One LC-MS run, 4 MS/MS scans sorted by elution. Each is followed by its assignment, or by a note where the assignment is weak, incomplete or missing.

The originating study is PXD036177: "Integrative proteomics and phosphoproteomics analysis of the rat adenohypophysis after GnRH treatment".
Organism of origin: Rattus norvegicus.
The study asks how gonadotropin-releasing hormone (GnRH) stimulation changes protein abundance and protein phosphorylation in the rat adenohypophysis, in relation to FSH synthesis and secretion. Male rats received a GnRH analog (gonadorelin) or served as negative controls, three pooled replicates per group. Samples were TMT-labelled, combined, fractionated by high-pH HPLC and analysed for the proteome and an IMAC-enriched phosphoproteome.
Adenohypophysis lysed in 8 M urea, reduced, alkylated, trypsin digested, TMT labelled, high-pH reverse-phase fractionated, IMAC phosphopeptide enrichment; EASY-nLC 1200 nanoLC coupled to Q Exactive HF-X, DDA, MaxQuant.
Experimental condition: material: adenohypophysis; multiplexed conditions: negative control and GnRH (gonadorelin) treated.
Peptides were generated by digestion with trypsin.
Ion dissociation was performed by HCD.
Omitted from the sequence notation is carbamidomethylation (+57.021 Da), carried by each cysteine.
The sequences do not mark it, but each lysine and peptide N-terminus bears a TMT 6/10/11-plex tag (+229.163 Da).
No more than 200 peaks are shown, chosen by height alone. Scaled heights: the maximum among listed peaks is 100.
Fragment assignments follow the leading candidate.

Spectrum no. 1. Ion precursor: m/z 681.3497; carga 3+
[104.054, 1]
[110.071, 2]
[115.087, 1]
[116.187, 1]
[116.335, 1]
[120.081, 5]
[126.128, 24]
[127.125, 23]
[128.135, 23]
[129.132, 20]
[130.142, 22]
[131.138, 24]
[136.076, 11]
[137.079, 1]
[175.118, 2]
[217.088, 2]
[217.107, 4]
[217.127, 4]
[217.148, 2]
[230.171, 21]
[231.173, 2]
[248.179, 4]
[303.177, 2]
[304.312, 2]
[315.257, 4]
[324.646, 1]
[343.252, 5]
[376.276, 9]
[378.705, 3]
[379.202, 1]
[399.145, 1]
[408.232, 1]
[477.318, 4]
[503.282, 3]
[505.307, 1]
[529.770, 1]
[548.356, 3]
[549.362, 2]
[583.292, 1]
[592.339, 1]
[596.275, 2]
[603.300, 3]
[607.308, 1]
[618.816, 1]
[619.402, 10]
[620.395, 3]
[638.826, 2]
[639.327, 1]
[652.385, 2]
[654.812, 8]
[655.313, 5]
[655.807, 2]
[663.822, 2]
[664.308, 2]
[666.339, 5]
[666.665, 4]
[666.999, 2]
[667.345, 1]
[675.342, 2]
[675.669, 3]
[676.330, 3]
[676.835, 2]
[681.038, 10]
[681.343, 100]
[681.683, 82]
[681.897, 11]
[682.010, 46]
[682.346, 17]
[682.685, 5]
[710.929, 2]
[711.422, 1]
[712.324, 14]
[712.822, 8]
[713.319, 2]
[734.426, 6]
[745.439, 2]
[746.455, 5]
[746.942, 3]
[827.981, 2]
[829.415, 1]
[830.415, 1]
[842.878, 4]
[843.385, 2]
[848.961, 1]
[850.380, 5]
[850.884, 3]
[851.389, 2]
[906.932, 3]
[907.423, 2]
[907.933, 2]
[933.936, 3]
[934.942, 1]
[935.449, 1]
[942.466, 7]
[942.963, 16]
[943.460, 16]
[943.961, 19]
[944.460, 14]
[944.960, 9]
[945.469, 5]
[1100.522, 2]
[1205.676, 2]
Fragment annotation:
| m/z | ion |
|---|---|
| 376.28 | y1 +K |
| 477.32 | y2 +T |
| 548.36 | y3 +A |
| 619.40 | y4 +A |
| 734.43 | y5 +D |
| 1100.52 | y9 |
| 607.31 | y10++ +I |
| 850.38 | y13++ +CYY |
| 343.25 | b1 +L |
| 503.28 | b2 +C |
| 666.34 | b3 +Y |
| 829.42 | b4 +Y |
| 315.26 | a1 |
| 675.34 | precursor-H2O+++ |
| 681.34 | precursor+++ |
| 136.08 | imm. Y |
| 230.17 | whole tag |
| 126.13 | tag reporter |
| 127.13 | tag reporter |
| 128.14 | tag reporter |
| 129.13 | tag reporter |
| 130.14 | tag reporter |
| 131.14 | tag reporter |
| 137.08 | imm. Y iso1 |
| 231.17 | whole tag iso1 |
| 549.36 | y3 iso1 |
| 667.35 | b3 iso1 |
| 681.68 | precursor+++ iso1 |
| 830.42 | b4 iso1 |
| 850.88 | y13++ iso1 |
| 851.39 | y13++ iso2 |
Possible identities:
1. LCYYIGATDDAATK with a sodium ion in place of a proton (+21.982 Da) (unlocalised) (highly likely)

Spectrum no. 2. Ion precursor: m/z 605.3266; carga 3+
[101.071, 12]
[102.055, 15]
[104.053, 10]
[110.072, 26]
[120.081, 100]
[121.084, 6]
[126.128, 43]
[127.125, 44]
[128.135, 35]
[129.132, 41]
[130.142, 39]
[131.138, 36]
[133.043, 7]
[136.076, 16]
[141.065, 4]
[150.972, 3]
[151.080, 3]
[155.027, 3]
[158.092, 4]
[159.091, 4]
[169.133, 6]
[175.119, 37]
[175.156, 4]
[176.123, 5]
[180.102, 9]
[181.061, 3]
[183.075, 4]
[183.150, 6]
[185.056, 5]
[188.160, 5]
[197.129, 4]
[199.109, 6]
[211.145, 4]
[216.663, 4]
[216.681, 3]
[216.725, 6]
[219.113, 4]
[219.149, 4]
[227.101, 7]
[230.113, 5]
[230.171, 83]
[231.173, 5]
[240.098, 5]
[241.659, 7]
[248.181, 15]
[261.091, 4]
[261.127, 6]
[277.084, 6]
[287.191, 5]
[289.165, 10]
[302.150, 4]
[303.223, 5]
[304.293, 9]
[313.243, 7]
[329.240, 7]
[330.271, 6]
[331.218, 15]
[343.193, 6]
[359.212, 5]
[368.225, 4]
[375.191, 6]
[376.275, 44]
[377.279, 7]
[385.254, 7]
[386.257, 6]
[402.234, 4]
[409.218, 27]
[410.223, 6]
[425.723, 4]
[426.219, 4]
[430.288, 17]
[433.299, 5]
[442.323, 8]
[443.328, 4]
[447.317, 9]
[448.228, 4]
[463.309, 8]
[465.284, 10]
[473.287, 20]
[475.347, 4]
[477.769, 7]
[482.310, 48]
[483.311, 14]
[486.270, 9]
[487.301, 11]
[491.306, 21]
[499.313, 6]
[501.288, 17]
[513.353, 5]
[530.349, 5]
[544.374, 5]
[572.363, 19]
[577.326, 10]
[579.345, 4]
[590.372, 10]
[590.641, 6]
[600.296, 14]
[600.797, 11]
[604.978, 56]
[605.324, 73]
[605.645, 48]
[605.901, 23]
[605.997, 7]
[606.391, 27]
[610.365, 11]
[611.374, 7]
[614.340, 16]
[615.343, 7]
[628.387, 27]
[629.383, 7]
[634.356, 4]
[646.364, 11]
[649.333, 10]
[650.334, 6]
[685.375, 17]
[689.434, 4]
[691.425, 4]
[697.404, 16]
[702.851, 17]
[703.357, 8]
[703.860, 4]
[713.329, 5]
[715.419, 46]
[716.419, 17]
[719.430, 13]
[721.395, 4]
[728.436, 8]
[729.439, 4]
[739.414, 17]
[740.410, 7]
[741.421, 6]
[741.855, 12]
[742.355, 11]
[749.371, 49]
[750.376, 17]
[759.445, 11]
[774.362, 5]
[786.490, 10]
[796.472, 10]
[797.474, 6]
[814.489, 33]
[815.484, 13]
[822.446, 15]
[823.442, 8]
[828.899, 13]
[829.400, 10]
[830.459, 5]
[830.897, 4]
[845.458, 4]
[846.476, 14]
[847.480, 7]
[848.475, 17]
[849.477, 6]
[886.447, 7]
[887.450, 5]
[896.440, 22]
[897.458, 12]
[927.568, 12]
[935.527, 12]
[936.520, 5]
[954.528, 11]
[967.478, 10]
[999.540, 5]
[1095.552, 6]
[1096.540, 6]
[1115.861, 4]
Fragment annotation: -
Possible identities: no peptide assigned

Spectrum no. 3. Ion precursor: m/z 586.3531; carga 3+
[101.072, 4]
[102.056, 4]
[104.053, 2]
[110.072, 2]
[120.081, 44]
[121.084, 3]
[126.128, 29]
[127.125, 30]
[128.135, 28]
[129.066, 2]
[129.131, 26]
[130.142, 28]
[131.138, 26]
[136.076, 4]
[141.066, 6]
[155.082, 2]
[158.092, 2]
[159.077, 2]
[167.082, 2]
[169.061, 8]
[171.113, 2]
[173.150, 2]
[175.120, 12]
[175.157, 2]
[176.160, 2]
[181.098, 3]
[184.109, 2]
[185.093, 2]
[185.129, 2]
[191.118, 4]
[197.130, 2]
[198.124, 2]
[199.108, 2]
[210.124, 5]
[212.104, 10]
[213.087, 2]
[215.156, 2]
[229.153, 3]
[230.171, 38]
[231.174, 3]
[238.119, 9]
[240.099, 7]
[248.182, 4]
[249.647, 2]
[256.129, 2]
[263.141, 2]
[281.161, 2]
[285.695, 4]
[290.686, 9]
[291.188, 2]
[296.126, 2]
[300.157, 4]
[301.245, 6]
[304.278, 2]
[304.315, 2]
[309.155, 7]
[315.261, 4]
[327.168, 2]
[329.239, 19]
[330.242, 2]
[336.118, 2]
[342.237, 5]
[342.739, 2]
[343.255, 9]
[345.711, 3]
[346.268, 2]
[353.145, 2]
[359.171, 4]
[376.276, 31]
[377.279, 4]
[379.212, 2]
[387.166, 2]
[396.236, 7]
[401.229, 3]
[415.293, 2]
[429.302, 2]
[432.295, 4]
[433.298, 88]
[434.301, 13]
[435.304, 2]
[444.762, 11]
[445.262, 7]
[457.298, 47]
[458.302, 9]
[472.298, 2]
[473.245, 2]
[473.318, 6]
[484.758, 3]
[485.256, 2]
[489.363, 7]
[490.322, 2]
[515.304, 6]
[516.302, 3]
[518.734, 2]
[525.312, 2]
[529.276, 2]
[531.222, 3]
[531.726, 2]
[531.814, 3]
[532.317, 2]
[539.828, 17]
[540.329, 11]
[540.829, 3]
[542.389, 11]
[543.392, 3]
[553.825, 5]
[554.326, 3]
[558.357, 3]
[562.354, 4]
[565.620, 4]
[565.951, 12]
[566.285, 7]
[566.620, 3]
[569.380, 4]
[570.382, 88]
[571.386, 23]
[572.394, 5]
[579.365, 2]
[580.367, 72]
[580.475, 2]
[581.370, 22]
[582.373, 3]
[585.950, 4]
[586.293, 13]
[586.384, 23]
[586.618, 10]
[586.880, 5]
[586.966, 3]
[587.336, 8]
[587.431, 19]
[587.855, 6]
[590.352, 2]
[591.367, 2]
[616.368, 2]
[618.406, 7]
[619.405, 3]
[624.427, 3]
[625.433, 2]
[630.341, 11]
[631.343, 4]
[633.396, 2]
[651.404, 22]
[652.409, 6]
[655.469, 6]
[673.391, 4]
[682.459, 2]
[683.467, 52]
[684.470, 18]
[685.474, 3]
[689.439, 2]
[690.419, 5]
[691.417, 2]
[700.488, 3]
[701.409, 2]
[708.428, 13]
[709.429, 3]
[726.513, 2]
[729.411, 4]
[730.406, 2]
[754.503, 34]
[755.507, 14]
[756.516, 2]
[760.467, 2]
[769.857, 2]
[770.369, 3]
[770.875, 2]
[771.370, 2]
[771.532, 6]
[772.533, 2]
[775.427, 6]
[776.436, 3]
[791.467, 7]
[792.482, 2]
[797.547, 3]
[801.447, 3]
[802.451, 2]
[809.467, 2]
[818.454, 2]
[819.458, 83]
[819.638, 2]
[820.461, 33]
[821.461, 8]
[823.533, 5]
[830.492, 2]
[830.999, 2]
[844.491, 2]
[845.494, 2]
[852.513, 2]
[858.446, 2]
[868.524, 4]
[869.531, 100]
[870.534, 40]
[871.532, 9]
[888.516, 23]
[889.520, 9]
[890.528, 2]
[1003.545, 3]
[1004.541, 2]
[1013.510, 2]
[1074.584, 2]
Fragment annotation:
| m/z | ion |
|---|---|
| 376.28 | y1 +K |
| 433.30 | y2 +G |
| 580.37 | y3 +F |
| 290.69 | y3++ |
| 651.40 | y4 +A |
| 708.43 | y5 +G |
| 791.47 | y6 +T[-18.0106] |
| 396.24 | y6++ |
| 888.52 | y7 +P |
| 444.76 | y7++ |
| 1003.55 | y8 +D |
| 1074.58 | y9 +A |
| 329.24 | b1 +V |
| 457.30 | b2 +Q |
| 570.38 | b3 +L |
| 683.47 | b4 +L |
| 754.50 | b5 +A |
| 869.53 | b6 +D |
| 562.35 | y3-H2O |
| 633.40 | y4-H2O |
| 529.28 | y9-NH3++ |
| 301.25 | a1 |
| 429.30 | a2 |
| 542.39 | a3 |
| 655.47 | a4 |
| 726.51 | a5 |
| 129.07 | internal-GA |
| 141.07 | internal-T[-18.0106]G |
| 181.10 | internal-PT[-18.0106] |
| 185.09 | internal-DP-CO |
| 185.13 | internal-LA |
| 212.10 | internal-T[-18.0106]GA |
| 213.09 | internal-DP |
| 238.12 | internal-PT[-18.0106]G |
| 296.13 | internal-DPT[-18.0106] |
| 300.16 | internal-LAD |
| 309.16 | internal-PT[-18.0106]GA |
| 353.15 | internal-DPT[-18.0106]G |
| 359.17 | internal-T[-18.0106]GAF |
| 101.07 | imm. Q |
| 120.08 | imm. F |
| 230.17 | whole tag |
| 126.13 | tag reporter |
| 127.13 | tag reporter |
| 128.14 | tag reporter |
| 129.13 | tag reporter |
| 130.14 | tag reporter |
| 131.14 | tag reporter |
| 121.08 | imm. F iso1 |
| 231.17 | whole tag iso1 |
| 291.19 | y3++ iso1 |
| 330.24 | b1 iso1 |
| 377.28 | y1 iso1 |
| 434.30 | y2 iso1 |
| 435.30 | y2 iso2 |
| 445.26 | y7++ iso1 |
| 458.30 | b2 iso1 |
| 543.39 | a3 iso1 |
| 571.39 | b3 iso1 |
| 572.39 | b3 iso2 |
| 581.37 | y3 iso1 |
| 582.37 | y3 iso2 |
| 652.41 | y4 iso1 |
| 684.47 | b4 iso1 |
| 685.47 | b4 iso2 |
| 709.43 | y5 iso1 |
| 755.51 | b5 iso1 |
| 756.52 | b5 iso2 |
| 870.53 | b6 iso1 |
| 871.53 | b6 iso2 |
| 889.52 | y7 iso1 |
| 890.53 | y7 iso2 |
| 1004.54 | y8 iso1 |
Possible identities:
1. VQLLADPT[-18.0106]GAFGK (highly likely)
Molecular formula: C76[13C]8H135N17[15N]2O21; Explained intensity: 66%; Cleavages seen: 12 of 12; Protein's organism: Rattus norvegicus

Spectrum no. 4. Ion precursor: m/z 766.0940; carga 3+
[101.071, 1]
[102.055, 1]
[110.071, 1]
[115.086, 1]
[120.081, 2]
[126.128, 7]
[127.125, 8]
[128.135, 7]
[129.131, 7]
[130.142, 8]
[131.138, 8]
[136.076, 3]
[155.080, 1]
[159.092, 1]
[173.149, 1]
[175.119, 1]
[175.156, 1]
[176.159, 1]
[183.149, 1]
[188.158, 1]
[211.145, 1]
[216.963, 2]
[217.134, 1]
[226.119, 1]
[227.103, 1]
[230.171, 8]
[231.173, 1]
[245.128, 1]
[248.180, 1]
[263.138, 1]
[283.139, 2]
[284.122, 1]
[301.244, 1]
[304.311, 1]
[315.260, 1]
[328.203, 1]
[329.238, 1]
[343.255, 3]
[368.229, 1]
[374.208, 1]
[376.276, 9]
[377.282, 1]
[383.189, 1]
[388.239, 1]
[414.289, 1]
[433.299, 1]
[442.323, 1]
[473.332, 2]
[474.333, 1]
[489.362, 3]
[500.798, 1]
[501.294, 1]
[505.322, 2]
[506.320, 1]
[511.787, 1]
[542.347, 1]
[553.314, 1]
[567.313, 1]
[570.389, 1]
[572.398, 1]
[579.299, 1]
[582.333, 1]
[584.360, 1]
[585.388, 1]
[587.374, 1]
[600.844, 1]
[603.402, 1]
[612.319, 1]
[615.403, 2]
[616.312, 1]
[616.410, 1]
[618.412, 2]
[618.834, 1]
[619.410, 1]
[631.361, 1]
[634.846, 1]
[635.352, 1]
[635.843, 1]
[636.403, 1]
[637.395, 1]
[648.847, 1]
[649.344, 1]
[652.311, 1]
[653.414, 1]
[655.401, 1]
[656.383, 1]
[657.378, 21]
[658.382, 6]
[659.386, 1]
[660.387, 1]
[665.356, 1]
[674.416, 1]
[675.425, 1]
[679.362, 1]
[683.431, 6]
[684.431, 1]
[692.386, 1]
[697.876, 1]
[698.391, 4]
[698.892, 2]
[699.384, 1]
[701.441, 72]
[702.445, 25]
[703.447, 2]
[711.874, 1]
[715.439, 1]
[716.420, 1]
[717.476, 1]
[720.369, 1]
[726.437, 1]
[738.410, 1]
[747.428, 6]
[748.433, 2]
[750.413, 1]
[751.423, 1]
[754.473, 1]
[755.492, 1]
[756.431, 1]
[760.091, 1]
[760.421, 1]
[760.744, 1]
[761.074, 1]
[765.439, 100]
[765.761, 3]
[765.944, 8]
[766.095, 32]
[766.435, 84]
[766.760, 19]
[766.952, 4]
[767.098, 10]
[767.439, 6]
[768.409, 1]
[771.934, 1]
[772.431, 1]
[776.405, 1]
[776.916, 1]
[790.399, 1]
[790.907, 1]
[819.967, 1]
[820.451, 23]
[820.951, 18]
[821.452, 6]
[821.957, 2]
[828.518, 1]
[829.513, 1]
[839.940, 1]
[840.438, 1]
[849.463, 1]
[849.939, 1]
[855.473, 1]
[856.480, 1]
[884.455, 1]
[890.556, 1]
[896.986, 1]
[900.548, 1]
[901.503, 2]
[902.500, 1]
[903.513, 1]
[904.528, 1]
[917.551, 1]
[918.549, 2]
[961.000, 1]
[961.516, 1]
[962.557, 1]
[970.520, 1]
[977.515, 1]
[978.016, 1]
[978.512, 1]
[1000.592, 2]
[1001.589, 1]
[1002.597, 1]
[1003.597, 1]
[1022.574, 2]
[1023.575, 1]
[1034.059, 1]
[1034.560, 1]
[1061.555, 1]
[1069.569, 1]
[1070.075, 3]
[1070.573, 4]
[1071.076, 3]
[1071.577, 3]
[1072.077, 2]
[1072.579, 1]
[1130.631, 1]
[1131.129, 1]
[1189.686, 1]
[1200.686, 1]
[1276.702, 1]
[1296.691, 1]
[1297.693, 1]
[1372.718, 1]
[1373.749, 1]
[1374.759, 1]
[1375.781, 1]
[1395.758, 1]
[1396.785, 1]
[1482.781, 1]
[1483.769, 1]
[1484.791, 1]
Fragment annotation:
| m/z | ion |
|---|---|
| 376.28 | y1 +K |
| 505.32 | y2 +E |
| 618.41 | y3 +L |
| 717.48 | y4 +V |
| 1022.57 | y7 +PGE[+21.9819] |
| 511.79 | y7++ |
| 1395.76 | y10 +PLY |
| 698.39 | y10++ |
| 771.93 | y11++ +F |
| 820.45 | y12++ +P |
| 977.52 | y15++ +AQD |
| 343.26 | b1 +L |
| 414.29 | b2 +A |
| 542.35 | b3 +Q |
| 657.38 | b4 +D |
| 901.50 | b6 +PF |
| 315.26 | a1 |
| 760.09 | precursor-H2O+++ |
| 766.10 | precursor+++ |
| 374.21 | internal-PLY |
| 101.07 | imm. Q |
| 102.06 | imm. E |
| 120.08 | imm. F |
| 136.08 | imm. Y |
| 230.17 | whole tag |
| 126.13 | tag reporter |
| 127.13 | tag reporter |
| 128.14 | tag reporter |
| 129.13 | tag reporter |
| 130.14 | tag reporter |
| 131.14 | tag reporter |
| 231.17 | whole tag iso1 |
| 377.28 | y1 iso1 |
| 619.41 | y3 iso1 |
| 658.38 | b4 iso1 |
| 659.39 | b4 iso2 |
| 660.39 | b4 iso3 |
| 698.89 | y10++ iso1 |
| 760.42 | precursor-H2O+++ iso1 |
| 766.44 | precursor+++ iso1 |
| 772.43 | y11++ iso1 |
| 820.95 | y12++ iso1 |
| 821.45 | y12++ iso2 |
| 821.96 | y12++ iso3 |
| 902.50 | b6 iso1 |
| 978.02 | y15++ iso1 |
| 978.51 | y15++ iso2 |
| 1023.58 | y7 iso1 |
Possible identities:
1. LAQDPFPLYPGEVLEK and a sodium ion in place of a proton (+21.982 Da), position not fixed by the fragments (highly likely)
Protein's organism: Rattus norvegicus